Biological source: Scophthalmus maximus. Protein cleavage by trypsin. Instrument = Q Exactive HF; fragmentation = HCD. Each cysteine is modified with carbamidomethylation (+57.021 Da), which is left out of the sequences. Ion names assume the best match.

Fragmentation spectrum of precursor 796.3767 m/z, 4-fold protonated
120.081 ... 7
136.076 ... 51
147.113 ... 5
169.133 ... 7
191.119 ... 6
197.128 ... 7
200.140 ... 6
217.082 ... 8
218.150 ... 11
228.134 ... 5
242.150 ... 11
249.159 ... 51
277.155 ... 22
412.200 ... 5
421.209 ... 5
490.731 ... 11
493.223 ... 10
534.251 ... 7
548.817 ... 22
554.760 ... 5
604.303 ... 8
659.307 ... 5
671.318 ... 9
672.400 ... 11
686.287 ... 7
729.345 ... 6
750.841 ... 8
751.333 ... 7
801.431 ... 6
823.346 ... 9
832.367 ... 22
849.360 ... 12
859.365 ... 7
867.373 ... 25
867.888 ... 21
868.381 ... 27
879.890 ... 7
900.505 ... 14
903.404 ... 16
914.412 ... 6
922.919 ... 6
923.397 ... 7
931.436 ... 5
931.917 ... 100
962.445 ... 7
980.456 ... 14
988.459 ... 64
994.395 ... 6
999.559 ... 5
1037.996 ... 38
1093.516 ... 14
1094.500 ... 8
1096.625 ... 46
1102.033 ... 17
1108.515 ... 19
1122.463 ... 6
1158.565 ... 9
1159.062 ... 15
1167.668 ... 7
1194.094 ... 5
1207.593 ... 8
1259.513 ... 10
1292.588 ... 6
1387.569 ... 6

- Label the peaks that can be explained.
  147.113 y1+ +K
218.150 y2+ +A
534.251 y5+ +SND
671.318 y6+ +H
994.395 y8+ +CY
1122.463 y9+ +Q
1259.513 y10+ +H
1387.569 y11+ +Q
750.841 y12++ +I
832.367 y13++ +Y
867.888 y14++ +A
903.404 y15++ +A
931.917 y16++ +G
988.459 y17++ +L
659.307 y17+++
1037.996 y18++ +V
1158.565 y20++ +LQ
1194.094 y21++ +A
277.155 b2+ +YL
493.223 b4+ +SE
867.373 b8+
980.456 b9+ +L
1108.515 b10+ +Q
1207.593 b11+ +V
200.140 y2-H2O+
859.365 y14-NH3++
922.919 y16-H2O++
923.397 y16-NH3++
1093.516 y19-NH3++
849.360 b8-H2O+
962.445 b9-H2O+
249.159 a2+
217.082 int(SE)
228.134 int(QV)
242.150 int(LQ)
136.076 Y immonium
868.381 b8+ isotope
1159.062 y20++ isotope

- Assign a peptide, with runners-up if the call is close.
  1) YLSESDTALQVLGAAYIQHQCYHSNDAK (prob. 0.99)
Further peaks fit a co-eluting peptide: AFPTSVSAQCTAAPVVEPTLVDK (3+, m/z 796.74): y7+ 801.431, y8+ 900.505, y10+ 1096.625, y11+ 1167.668, b13+ 1292.588